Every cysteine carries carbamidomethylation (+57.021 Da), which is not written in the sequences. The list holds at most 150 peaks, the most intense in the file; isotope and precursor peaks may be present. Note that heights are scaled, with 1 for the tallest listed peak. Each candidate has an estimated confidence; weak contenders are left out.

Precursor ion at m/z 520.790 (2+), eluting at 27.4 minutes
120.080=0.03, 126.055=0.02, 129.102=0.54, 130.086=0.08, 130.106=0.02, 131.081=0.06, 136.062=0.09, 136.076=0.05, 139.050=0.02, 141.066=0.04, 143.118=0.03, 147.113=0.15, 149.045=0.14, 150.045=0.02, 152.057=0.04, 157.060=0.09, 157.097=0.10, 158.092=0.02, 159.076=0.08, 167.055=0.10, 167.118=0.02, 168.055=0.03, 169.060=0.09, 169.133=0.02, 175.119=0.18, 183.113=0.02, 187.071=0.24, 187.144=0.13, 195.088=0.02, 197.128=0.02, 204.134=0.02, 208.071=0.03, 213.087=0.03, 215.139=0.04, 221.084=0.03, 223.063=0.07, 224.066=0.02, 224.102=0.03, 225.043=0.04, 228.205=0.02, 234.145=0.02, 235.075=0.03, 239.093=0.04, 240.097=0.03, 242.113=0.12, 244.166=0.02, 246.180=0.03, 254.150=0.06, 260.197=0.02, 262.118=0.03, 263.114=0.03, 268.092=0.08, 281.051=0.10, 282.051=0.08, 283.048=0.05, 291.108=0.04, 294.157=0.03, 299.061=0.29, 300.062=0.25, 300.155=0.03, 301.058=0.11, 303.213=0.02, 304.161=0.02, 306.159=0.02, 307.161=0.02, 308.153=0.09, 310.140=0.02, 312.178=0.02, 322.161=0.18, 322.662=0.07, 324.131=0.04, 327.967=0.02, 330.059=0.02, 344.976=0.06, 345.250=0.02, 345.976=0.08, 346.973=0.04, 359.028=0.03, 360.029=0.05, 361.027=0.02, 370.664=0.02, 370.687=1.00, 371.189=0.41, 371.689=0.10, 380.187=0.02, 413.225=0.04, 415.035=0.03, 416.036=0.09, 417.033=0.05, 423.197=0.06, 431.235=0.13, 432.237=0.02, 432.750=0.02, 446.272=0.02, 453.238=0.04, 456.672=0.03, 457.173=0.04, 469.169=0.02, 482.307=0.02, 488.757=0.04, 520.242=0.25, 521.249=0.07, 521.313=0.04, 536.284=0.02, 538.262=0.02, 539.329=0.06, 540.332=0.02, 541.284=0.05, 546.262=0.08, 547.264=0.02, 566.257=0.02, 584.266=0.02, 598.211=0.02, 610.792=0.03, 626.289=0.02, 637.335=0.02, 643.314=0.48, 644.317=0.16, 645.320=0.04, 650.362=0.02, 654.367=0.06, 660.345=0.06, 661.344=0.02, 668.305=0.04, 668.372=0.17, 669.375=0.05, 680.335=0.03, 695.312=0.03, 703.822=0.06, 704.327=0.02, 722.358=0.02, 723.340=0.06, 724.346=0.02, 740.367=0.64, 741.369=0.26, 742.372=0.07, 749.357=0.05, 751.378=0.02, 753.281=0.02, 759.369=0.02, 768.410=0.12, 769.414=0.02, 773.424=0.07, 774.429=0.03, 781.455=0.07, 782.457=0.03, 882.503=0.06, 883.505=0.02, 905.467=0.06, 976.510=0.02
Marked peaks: 147.113 y_1+, 246.180 y_2+, 345.250 y_3+, 482.307 y_4+, 539.329 y_5+, 668.372 y_6+, 781.455 y_7+, 882.503 y_8+, 159.076 b_2+, 129.102 y_1-H2O+, 130.086 y_1-NH3+, 650.362 y_6-H2O+, 432.750 y_8-H2O++, 141.066 b_2-H2O+, 242.113 b_3-H2O+, 131.081 a_2+, 130.106 y_1-H2O+ iso1, 540.332 y_5+ iso1, 669.375 y_6+ iso1, 782.457 y_7+ iso1, 883.505 y_8+ iso1
Sequences that fit:
1. GTTIEGHVVK, 0.90
Mods: none | Elemental formula: C45H77N13O15 | Theoretical neutral mass: 1039.5662 Da | Explained intensity: 16% | Peptide ends: one end was not made by the enzyme | Order taken from the database: G1-T2

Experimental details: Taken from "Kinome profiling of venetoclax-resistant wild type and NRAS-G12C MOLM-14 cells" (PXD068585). Biological source: Homo sapiens. Recorded for this sample: strain: MOLM-14; material: cells; genotype: NRAS G12C; extract: multiplexed kinase inhibitor bead enrichment. Peptides were generated by digestion with trypsin. Acquired on Q Exactive HF with HCD.